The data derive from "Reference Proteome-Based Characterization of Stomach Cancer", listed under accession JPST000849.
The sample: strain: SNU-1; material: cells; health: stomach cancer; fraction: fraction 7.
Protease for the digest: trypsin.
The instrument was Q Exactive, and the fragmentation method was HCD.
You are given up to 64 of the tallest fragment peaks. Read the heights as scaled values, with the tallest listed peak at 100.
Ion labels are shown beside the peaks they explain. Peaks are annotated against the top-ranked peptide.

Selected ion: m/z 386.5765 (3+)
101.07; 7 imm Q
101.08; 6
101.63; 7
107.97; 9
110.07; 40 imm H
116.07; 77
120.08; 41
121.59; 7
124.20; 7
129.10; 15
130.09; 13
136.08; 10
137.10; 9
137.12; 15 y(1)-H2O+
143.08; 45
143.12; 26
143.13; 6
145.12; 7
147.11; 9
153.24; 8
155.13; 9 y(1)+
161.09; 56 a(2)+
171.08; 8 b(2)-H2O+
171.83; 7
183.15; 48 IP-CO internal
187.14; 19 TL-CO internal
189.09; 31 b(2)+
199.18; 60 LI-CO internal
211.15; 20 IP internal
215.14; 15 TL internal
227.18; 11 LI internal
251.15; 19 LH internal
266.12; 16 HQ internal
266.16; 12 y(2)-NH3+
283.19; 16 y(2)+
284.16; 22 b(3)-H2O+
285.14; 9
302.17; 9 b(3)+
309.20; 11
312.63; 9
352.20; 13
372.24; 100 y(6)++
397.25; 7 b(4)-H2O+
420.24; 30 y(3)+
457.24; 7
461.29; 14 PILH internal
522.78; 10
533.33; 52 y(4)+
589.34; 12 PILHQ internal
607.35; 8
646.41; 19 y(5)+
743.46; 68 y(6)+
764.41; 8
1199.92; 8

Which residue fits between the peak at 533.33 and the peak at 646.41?
The spacing comes out at 113.08. That corresponds to leucine or isoleucine (L/I), residue mass 113.08.

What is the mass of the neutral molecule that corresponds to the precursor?
1156.708 Da, calculated as (m/z − 1.00728) × 3.

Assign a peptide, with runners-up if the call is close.
STLIPILHQK[+8.0142]
Est. probability: 99%

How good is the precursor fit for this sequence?
Calculated m/z: 386.5759; error: +1.5 ppm.

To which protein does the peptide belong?
Sister chromatid cohesion protein PDS5 homolog A (PDS5A, Q29RF7), residues 718 to 727.

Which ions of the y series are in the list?
y1, y2, y3, y4, y5 and y6.

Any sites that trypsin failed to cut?
Zero missed sites.